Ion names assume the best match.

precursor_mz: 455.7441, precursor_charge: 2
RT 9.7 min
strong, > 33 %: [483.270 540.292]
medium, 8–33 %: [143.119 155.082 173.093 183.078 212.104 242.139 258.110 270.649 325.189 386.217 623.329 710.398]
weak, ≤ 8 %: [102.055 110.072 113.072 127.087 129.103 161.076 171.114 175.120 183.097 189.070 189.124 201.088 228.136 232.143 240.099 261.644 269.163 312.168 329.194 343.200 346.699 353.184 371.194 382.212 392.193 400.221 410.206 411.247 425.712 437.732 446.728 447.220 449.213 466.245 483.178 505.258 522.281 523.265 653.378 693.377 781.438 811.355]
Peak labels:
| m/z | ion |
|---|---|
| 102.06 | a1 |
| 127.09 | int. GP-CO |
| 143.12 | int. GL-CO |
| 155.08 | int. GP |
| 171.11 | int. GL |
| 173.09 | a2 |
| 175.12 | y1 |
| 183.08 | b2-H2O |
| 201.09 | b2 |
| 212.10 | int. GPG |
| 228.14 | int. GLG |
| 232.14 | y2 |
| 240.10 | b3-H2O |
| 242.14 | y5^2 |
| 258.11 | b3 |
| 270.65 | y6^2 |
| 312.17 | y3-NH3 |
| 325.19 | int. GLGP |
| 329.19 | y3 |
| 343.20 | a4 |
| 353.18 | b4-H2O |
| 371.19 | b4 |
| 386.22 | y4 |
| 410.21 | b5-H2O |
| 466.25 | y5-NH3 |
| 483.27 | y5 |
| 523.27 | y6-NH3 |
| 540.29 | y6 |
| 653.38 | y7 |
| 693.38 | y8-NH3 |
| 710.40 | y8 |
| 781.44 | y9 |
Best candidate: EAGLGPGPGR [0.99]
Chemical formula: C38H63N13O13
Theoretical neutral mass: 909.4668 Da
Precursor error: +7.5 ppm
Backbone bonds with an ion: 9 of 9
From protein: Glutamate--tRNA ligase (gltX, A0A4P6HHH1)
Protein positions: 128-137
Stretches of unproven order: none

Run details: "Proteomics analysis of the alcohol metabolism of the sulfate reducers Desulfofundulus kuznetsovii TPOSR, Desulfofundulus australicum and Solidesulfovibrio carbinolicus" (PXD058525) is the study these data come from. Sample details: material: cells; genotype: wild type; treatment: electron donor: ethanol; dose: 20 mM; medium: sulfate basal medium with cobalt and vitamin B12; time: mid-exponential phase. Proteolytic enzyme: trypsin. These are HCD spectra acquired on Orbitrap Exploris 480.